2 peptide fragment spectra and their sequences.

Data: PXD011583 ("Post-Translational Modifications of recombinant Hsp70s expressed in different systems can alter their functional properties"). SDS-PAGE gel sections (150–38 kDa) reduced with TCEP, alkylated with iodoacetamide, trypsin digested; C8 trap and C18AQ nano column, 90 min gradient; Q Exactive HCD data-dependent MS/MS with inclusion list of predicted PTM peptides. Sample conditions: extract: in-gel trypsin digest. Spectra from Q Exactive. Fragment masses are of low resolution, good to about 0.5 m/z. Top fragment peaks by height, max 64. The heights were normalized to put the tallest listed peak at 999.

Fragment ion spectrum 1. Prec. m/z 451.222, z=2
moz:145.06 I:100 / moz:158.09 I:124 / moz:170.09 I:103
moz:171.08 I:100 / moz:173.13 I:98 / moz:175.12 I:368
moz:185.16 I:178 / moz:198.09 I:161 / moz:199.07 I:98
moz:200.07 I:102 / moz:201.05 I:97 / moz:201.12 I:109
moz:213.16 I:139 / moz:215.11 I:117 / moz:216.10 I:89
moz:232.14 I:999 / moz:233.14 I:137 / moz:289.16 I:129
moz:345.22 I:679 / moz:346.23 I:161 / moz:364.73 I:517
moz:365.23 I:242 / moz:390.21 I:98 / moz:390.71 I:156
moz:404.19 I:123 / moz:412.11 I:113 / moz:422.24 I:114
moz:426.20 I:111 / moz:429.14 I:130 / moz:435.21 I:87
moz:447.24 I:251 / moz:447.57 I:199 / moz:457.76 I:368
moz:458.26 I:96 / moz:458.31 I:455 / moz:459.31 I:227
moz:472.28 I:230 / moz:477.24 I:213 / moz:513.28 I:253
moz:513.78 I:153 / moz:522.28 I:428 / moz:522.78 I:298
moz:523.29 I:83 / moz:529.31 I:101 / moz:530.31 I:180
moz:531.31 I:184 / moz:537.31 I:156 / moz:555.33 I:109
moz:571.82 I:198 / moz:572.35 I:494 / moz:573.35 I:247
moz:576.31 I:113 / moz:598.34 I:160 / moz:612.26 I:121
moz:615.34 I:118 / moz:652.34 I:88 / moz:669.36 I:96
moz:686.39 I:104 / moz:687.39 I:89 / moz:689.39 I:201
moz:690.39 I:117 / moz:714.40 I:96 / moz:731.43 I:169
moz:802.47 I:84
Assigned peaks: 175.12 y1 +R, 232.14 y2 +G, 555.33 b4, 669.36 b5 +N, 576.31 y5-H3PO4, 689.39 y6-H3PO4, 345.22 y6-H3PO4++, 390.21 b3-H2O, 537.31 b4-H2O, 652.34 b5-NH3, 690.39 y6-H3PO4 isotope
ID: ILT(+79.97)FNGR at M+1, probability 0.99
Precursor neutral mass: 900.429 Da (M+1 peak)

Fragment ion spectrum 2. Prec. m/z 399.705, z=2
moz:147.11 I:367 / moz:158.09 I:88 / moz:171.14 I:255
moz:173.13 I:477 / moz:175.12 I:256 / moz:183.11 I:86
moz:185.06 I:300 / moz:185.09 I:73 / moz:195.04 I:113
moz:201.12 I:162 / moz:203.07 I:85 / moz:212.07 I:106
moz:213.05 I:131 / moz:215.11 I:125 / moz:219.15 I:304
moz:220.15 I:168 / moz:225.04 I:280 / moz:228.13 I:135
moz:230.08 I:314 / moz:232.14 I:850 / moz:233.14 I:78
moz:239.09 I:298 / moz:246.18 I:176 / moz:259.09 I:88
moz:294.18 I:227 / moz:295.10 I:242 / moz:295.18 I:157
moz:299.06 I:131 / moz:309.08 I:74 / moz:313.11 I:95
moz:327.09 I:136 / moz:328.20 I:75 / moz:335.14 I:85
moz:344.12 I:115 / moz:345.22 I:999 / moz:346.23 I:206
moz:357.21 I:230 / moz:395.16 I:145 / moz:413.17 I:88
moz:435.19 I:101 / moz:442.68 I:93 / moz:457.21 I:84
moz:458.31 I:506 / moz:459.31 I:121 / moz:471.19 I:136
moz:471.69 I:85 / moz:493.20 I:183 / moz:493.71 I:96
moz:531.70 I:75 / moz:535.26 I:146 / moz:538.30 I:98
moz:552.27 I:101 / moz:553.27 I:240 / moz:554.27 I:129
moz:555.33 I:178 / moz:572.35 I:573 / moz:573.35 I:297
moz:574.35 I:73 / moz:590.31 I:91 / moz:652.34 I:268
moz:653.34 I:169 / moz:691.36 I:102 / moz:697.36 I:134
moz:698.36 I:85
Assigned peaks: 147.11 y1 +K, 246.18 y2 +V, 345.22 y3 +V, 230.08 y5++ +GG, 171.14 b2 +LG, 395.16 b4 +S(+79.97)G, 228.13 y2-H2O, 552.27 b7-H3PO4
ID: LGS(+79.97)GGVVK at M+2, probability 0.99
Precursor neutral mass: 797.395 Da (M+2 peak)